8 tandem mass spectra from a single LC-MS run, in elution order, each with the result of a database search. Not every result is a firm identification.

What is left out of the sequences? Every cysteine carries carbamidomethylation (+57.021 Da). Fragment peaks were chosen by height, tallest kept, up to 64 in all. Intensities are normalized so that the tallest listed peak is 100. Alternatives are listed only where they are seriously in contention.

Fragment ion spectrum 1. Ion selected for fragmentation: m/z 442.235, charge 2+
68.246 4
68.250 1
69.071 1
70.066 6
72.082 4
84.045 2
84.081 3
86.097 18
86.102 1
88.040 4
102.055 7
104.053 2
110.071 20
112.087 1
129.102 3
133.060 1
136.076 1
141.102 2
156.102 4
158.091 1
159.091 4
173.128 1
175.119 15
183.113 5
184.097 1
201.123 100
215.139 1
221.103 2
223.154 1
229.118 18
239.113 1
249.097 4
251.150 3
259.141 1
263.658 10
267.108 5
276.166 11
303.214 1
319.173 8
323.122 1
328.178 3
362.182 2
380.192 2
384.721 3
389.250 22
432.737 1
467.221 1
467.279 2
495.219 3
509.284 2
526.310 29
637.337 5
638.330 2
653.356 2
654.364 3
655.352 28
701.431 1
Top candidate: DIEHLTR (confidence 0.99)
PTMs: none; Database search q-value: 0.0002
Ions assigned: [(201.123, "a2"), (526.310, "y4"), (655.352, "y5"), (389.250, "y3"), (110.071, "H immonium"), (86.097, "L/I immonium"), (229.118, "b2"), (175.119, "y1"), (276.166, "y2"), (263.658, "y4(2+)"), (319.173, "y5-H2O(2+)"), (102.055, "E immonium"), (637.337, "y5-H2O"), (267.108, "internal EH"), (88.040, "a1"), (249.097, "internal EH-H2O"), (384.721, "y6(2+)"), (495.219, "b4"), (251.150, "internal HL"), (328.178, "y5(2+)"), (380.192, "internal IEH"), (509.284, "y4-NH3"), (84.045, "E-H2O immonium"), (362.182, "internal IEH-H2O"), (638.330, "y5-NH3"), (158.091, "y1-NH3"), (112.087, "R-NH3 immonium"), (239.113, "internal EH-CO"), (215.139, "internal LT"), (467.221, "a4"), (223.154, "internal HL-CO"), (259.141, "y2-NH3")]

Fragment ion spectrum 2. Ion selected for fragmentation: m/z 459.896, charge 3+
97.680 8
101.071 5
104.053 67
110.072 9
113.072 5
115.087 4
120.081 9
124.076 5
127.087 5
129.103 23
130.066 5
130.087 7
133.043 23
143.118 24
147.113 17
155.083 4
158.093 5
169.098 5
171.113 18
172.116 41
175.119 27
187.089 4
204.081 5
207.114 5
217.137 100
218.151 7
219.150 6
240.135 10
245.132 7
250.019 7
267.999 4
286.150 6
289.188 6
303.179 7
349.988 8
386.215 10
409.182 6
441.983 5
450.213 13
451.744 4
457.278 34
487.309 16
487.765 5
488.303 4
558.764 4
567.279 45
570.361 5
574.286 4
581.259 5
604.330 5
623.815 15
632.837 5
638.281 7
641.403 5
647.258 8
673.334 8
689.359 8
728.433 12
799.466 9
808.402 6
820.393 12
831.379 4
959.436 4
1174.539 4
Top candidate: MLCAGRSDALQR (confidence 0.99)
PTMs: only the fixed ones; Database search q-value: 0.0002
Ions assigned: [(217.137, "a2"), (104.053, "M immonium"), (567.279, "y10(2+)"), (175.119, "y1"), (133.043, "C(cam) immonium"), (623.815, "y11(2+)"), (689.359, "y6"), (303.179, "y2"), (245.132, "b2"), (286.150, "y2-NH3"), (158.093, "y1-NH3"), (101.071, "Q immonium"), (558.764, "y10-NH3(2+)"), (451.744, "y8(2+)")]
Likely co-fragmented peptide: LGPSSHASALPAAAK (3+), giving y1 147.113, b2 171.113, y2 218.151, y3 289.188, y5 457.278, y6 570.361, y7 641.403, y8 728.433, y9 799.466

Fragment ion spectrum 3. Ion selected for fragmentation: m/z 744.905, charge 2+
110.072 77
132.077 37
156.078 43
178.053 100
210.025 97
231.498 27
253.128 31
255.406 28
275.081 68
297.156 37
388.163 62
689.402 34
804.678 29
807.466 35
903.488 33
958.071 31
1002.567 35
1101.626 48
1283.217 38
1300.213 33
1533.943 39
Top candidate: NCIVVVDAAPFKR (confidence 0.90)
PTMs: only the fixed ones; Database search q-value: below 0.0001
Ions assigned: [(275.081, "b2"), (388.163, "b3"), (1101.626, "y10"), (1002.567, "y9"), (689.402, "y6"), (903.488, "y8")]

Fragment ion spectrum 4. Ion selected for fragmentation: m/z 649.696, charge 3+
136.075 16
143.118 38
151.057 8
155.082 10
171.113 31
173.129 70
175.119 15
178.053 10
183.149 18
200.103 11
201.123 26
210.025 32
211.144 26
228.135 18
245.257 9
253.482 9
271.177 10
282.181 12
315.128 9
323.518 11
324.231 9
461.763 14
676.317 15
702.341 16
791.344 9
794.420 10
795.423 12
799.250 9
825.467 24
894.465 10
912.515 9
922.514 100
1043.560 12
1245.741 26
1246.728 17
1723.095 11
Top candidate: VAGAASSSAPIIPPYVYRK (confidence 0.90)
PTMs: none; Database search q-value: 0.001
Ions assigned: [(922.514, "y7"), (143.118, "a2"), (171.113, "b2"), (1245.741, "y10"), (211.144, "internal PI"), (825.467, "y6"), (228.135, "b3"), (183.149, "internal PI-CO"), (702.341, "b9"), (136.075, "Y immonium"), (461.763, "y7(2+)"), (282.181, "internal API"), (200.103, "internal AGA"), (894.465, "b11-H2O"), (324.231, "internal PII")]

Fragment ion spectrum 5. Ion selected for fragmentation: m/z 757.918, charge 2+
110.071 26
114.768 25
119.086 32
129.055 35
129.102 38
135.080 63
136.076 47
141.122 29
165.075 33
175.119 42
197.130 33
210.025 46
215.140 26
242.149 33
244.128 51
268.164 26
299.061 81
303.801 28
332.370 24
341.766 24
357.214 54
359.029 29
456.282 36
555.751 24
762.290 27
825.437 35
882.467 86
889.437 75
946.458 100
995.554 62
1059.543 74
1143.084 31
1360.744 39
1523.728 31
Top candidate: LTAAVLGPELM(+15.99)EVR (confidence 0.90)
PTMs: oxidation on M11; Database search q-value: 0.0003
Ions assigned: [(946.458, "y8"), (882.467, "y8-CH4SO"), (889.437, "y7"), (1059.543, "y9"), (995.554, "y9-CH4SO"), (357.214, "b4"), (244.128, "internal TAA"), (175.119, "y1"), (456.282, "b5"), (197.130, "b2-H2O"), (242.149, "internal AAV"), (215.140, "b2"), (268.164, "b3-H2O")]

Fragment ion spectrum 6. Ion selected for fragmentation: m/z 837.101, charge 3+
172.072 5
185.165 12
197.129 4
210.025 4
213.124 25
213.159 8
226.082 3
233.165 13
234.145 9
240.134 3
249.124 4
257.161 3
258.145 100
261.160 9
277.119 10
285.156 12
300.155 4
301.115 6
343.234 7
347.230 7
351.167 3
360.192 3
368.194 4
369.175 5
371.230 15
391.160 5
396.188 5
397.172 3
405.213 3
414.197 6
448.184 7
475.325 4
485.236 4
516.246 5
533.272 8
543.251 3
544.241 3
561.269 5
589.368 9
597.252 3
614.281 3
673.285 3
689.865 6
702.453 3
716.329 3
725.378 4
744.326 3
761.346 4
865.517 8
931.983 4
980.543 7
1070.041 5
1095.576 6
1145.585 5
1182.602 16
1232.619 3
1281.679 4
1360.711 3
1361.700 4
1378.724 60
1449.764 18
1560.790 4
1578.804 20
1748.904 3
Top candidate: SAVIFENGIEAPVSDDYLNKLSK (confidence 0.99)
PTMs: none; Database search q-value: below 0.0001
Ions assigned: [(258.145, "b3"), (1378.724, "y12"), (1578.804, "y14"), (1449.764, "y13"), (1182.602, "y10"), (371.230, "b4"), (233.165, "internal IF-CO"), (185.165, "internal VI-CO"), (285.156, "internal NGI"), (277.119, "internal FE"), (234.145, "y2"), (589.368, "y5"), (261.160, "internal IF"), (865.517, "y7"), (213.159, "internal VI"), (448.184, "internal FENG"), (343.234, "a4"), (347.230, "y3"), (980.543, "y8"), (414.197, "internal ENGI"), (301.115, "internal ENG"), (689.865, "y12(2+)"), (1095.576, "y9"), (172.072, "internal NG"), (391.160, "internal FEN"), (1070.041, "y19(2+)"), (249.124, "internal FE-CO"), (300.155, "internal GIE"), (197.129, "internal PV"), (931.983, "y17(2+)"), (475.325, "y4"), (1361.700, "y12-NH3"), (725.378, "y13(2+)"), (1560.790, "y14-H2O"), (1281.679, "y11"), (702.453, "y6"), (1360.711, "y12-H2O"), (240.134, "b3-H2O"), (1748.904, "y16")]

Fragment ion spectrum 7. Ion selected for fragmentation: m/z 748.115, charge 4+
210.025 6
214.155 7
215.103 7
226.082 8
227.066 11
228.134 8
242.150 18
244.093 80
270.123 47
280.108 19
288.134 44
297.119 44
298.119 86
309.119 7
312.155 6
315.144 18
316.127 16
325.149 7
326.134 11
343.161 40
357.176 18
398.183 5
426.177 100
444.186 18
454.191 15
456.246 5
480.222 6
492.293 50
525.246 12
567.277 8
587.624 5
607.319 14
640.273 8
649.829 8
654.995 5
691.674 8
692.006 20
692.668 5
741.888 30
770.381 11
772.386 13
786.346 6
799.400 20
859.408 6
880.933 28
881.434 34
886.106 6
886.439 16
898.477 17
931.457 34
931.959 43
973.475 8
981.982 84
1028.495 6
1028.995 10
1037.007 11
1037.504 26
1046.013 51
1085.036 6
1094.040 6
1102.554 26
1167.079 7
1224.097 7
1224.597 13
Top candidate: EWQVDQLQTTYDAIREDKYDAFVR (confidence 0.99)
PTMs: none; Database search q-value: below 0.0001
Ions assigned: [(426.177, "b3-H2O"), (298.119, "b2-H2O"), (981.982, "y16(2+)"), (244.093, "internal DQ"), (1046.013, "y17(2+)"), (492.293, "y4"), (288.134, "a2"), (931.959, "y15(2+) 13C"), (343.161, "internal QVD"), (881.434, "y14(2+) 13C"), (931.457, "y15(2+)"), (741.888, "y12(2+)"), (880.933, "y14(2+)"), (1037.504, "y17-NH3(2+)"), (1102.554, "y18(2+)"), (799.400, "y13(2+)"), (315.144, "internal WQ"), (444.186, "b3"), (357.176, "internal DQL"), (242.150, "internal QL"), (898.477, "y7"), (316.127, "b2"), (607.319, "y5"), (1224.597, "y20(2+) 13C"), (525.246, "b4-H2O"), (770.381, "y6"), (1037.007, "y17-H2O(2+)"), (228.134, "internal QV"), (640.273, "b5-H2O"), (649.829, "y10(2+)"), (973.475, "y16-NH3(2+)"), (215.103, "internal VD"), (214.155, "internal QL-CO"), (1224.097, "y20(2+)"), (1094.040, "y18-NH3(2+)"), (786.346, "b6"), (456.246, "internal VDQL"), (654.995, "y16(3+)"), (587.624, "y14(3+)")]

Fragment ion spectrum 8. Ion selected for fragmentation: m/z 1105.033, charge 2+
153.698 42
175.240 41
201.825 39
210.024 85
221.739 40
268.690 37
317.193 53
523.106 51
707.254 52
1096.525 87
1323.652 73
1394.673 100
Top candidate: DVQNMNLANIETAISDYAAR (confidence 0.60)
Ions assigned: [(1394.673, "y13"), (1096.525, "y10"), (1323.652, "y12"), (317.193, "y3")]

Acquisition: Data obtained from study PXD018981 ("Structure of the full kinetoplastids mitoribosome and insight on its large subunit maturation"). The study's record names Leishmania tarentolae and Trypanosoma cruzi cruzi. Digested with trypsin. Spectrometer: Q Exactive.